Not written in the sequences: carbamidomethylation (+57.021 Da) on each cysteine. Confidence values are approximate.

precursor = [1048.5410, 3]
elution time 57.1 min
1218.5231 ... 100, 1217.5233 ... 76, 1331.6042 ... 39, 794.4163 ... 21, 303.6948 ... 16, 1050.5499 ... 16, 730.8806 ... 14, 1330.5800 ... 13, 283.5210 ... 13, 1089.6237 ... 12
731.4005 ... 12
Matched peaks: 1217.5233 (y10) | 1330.5800 (y11) | 794.4163 (b16++) | 1218.5231 (y10 13C)
Ranking:
1. IGVPIHAVDSVLEEAGLIIPDEQEDEVEK (confidence 60%)
Precursor neutral mass: 3142.601 Da

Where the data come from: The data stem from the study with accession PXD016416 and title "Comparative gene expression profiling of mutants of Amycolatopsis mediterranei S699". Sampled organism(s): Amycolatopsis mediterranei S699. The sample: material: cells. The proteins had been digested by trypsin. Spectra were acquired on Q Exactive.